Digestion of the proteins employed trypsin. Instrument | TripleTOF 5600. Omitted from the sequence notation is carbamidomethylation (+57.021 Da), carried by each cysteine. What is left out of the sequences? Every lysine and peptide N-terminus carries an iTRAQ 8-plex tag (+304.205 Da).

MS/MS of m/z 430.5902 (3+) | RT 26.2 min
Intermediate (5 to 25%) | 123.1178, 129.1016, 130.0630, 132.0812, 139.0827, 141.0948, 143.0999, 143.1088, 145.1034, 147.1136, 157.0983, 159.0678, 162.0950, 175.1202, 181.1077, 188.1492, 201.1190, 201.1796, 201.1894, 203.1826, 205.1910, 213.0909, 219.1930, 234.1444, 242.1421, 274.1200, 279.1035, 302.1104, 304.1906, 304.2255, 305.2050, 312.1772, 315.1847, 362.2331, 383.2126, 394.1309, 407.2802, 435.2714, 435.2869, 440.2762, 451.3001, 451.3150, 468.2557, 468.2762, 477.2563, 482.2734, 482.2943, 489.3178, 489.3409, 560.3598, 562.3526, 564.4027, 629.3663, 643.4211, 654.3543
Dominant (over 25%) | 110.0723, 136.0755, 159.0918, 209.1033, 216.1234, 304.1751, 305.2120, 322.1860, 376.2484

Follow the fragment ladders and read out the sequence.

From precursor m/z 430.5902 and charge 3+, the neutral mass comes to 1288.749 Da.

Take water plus a proton (19.018) as the start and read the y series from the C-terminus:
y1 175.1202: +156.1024 = R
y2 312.1772: +137.0570 = H
y3 383.2126: +71.0354 = A
Between the last y ion and the whole peptide (MH+): 906.54 = a gap (residues unknown)

b-ion series, N-terminus onward, starting at 1.007 (a proton):
b1 376.2484: +375.2411 = A with the terminal +304.21
b2 489.3409: +113.0925 = L/I
b3 560.3598: +71.0189 = A

Given the precursor mass, the b ion at 560.3598 and the y ion at 383.2126 break bonds that are 347.19 apart: a gap (residues unknown)

Reading, N- to C-terminus: ALA[347.19 Da]AHR (unresolved stretches are given as masses). Mass does not tell L from I, so L stands for either.

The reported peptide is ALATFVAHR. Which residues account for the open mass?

347.19 Da is TFV, whose residues add up to 347.185.
Whole peptide: calculated 1288.756 Da, measured 1288.749.

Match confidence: near certain, 99%
Peak identities: imm. H = 110.0723 | whole tag = 305.2120 | b1+ = 376.2484 | y1+ = 175.1202 | b2+ = 489.3409 | y3+ = 383.2126 | y5++ = 315.1847 | b3+ = 560.3598 | y2+ = 312.1772